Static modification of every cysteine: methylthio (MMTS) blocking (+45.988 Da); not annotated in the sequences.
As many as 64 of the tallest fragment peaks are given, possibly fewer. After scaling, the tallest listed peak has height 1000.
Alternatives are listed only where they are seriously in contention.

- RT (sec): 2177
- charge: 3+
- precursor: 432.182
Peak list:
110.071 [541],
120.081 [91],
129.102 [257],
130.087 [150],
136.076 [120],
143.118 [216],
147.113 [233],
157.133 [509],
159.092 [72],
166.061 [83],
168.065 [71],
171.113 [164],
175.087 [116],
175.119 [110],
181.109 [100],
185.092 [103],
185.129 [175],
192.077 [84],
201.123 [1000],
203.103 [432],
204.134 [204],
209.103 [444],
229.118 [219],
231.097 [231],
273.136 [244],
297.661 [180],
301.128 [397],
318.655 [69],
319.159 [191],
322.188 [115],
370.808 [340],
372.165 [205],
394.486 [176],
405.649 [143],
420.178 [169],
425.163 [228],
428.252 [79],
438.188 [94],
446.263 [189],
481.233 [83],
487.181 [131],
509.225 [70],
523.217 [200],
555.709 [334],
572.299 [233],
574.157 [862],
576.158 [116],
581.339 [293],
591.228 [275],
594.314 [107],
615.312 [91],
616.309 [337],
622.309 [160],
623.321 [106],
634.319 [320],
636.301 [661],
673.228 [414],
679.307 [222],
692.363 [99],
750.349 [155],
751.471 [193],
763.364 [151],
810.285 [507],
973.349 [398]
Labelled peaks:
110.071: Imm-H
136.076: Imm-Y
157.133: a2
175.119: y1
185.129: b2
322.188: b3
370.808: y8^3
372.165: AHY internal
394.486: y9^3
405.649: y6^2
425.163: y3
438.188: HYH internal
487.181: y7^2
509.225: AHYH internal
555.709: y8^2
574.157: y4
591.228: y9^2
594.314: a5
622.309: b5
673.228: y5
810.285: y6
973.349: y7
Potential peptides:
#1 LAHYHVCCTR	high
Modifications: only the fixed ones
Chemical formula: C53H83N17O13S4
Matched intensity: 40%
Protein: Bifunctional UDP-N-acetylglucosamine 2-epimerase/N-acetylmannosamine kinase (Gne, O35826)
Protein positions: 153-162
Protein's organism: Rattus norvegicus
Order not shown by the fragments: C8-T9

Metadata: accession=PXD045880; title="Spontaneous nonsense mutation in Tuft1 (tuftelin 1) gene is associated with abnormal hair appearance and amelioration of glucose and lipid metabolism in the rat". Organism(s): Rattus norvegicus. Sample details: strain: BXH6 recombinant inbred; material: liver; genotype: Tuft1 nonsense mutant. Proteolysis: trypsin. Acquired on Orbitrap Exploris 480 with HCD.